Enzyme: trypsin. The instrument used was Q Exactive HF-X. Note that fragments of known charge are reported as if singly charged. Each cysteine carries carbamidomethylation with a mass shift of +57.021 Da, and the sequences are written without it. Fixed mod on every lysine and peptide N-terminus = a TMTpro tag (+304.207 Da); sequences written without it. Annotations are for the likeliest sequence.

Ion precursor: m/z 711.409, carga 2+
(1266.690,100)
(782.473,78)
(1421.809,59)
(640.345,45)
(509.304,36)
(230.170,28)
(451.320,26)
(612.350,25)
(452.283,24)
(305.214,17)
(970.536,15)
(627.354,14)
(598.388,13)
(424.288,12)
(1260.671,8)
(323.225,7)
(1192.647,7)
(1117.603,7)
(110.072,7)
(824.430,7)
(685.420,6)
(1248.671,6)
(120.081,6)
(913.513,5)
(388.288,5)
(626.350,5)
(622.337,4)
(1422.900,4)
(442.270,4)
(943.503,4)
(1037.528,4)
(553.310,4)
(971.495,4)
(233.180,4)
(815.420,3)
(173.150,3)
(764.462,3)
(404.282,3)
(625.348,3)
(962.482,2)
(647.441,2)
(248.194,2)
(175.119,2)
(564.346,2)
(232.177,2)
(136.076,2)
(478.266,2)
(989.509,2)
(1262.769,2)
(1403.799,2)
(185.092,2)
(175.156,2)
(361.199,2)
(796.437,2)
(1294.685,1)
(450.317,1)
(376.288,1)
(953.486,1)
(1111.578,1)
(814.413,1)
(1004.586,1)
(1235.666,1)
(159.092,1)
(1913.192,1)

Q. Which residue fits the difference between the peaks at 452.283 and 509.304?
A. The step is 57.021; glycine (G) has residue mass 57.021 and matches it.

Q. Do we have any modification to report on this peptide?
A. No modification to report.

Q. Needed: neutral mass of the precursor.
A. Take the m/z, subtract 1.00728, multiply what remains by 2, and you get 1420.803 Da.

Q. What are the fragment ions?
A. 451.32 y1+, 598.39 y2+, 685.42 y3+, 782.47 y4+, 913.51 y5+, 970.54 y6+, 452.28 b1+, 509.30 b2+, 640.35 b3+, 824.43 b5+, 971.50 b6+, 764.46 y4-H2O+, 622.34 b3-H2O+, 953.49 b6-H2O+, 424.29 a1+, 612.35 a3+, 796.44 a5+, 943.50 a6+, 1421.81 prec+, 185.09 int. PS, 120.08 imm F, 305.21 intact tag

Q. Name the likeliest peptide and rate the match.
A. FGMPSFK, 0.99